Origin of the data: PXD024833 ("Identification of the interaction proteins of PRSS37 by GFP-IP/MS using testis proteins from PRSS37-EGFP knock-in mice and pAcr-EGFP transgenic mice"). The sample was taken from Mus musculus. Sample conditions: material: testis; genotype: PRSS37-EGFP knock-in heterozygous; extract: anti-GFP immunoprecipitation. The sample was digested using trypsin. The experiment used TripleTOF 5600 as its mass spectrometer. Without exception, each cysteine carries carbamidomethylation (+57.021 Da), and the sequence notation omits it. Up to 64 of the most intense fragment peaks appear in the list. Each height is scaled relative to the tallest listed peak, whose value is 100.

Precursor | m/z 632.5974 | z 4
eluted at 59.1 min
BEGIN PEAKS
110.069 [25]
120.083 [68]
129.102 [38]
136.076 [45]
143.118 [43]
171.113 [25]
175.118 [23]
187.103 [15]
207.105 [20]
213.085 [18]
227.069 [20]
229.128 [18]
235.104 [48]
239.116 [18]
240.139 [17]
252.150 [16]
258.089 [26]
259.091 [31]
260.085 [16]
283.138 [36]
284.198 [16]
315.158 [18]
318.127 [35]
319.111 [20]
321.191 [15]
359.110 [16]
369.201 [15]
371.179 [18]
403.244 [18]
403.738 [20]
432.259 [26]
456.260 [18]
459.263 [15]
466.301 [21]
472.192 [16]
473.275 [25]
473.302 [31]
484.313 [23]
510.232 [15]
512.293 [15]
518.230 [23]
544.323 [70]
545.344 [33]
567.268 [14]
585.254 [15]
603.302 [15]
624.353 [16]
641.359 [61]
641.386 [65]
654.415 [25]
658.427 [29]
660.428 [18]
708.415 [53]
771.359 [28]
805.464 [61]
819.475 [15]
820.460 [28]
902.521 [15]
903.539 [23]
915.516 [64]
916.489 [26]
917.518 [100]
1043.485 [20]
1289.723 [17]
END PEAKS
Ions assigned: 544.323 is y5; 120.083 is immonium F; 143.118 is a2; 654.415 is b6; 171.113 is b2; 473.275 is y4; 484.313 is internal IEKL; 175.118 is y1; 229.128 is y2-NH3; 456.260 is y4-NH3; 1289.723 is y12; 624.353 is y6-NH3; 284.198 is b3; 321.191 is y6++; 585.254 is internal PEDDK
Likeliest peptide: AVIEKLPEDDKPSFFGLPANIAR
ID confidence: 0.90
Not ruled out: none
Elemental formula: C116H183N29O34 | Calculated mass: 2526.3482 Da | Precursor error: +4.8 ppm | Share of listed intensity explained: 23% | Bond coverage: 8 of 22 | From protein: Cytoplasmic dynein 2 heavy chain 1 (Dync2h1, Q45VK7) | Organism: Mus musculus | Neutral mass: 2526.360 Da | Order taken from the database: A1-V2, E4-L6, P7-K11, P12-L17, N20-A22